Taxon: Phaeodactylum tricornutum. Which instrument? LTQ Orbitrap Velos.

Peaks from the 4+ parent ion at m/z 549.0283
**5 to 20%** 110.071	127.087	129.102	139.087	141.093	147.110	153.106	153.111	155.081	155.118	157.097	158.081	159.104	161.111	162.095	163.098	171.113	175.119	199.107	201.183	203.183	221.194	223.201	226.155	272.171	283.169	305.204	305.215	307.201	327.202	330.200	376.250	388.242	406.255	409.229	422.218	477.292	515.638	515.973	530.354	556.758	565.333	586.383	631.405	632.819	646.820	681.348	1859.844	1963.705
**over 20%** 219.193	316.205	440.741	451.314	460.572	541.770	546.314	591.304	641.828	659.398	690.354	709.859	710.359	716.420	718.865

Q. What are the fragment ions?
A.
175.119,y1
272.171,y2
409.229,y3
565.333,y4
283.169,y4++
440.741,y7++
541.770,y9++
591.304,y10++
641.828,y11++
690.354,y12++
460.572,y12+++
718.865,y13++
477.292,b2
632.819,y11-H2O++
681.348,y12-H2O++
709.859,y13-H2O++
546.314,b3-H3PO4
659.398,b4-H3PO4
716.420,b5-H3PO4
127.087,GP-CO internal
155.081,GP internal
171.113,LG internal
199.107,PT internal
110.071,Imm-H
305.215,tag ion
710.359,y13-H2O++ iso1

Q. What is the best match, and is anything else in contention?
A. [+304.2054]-TAS[+79.9663]LGPTVSDSIDRHPR (firm, 98%)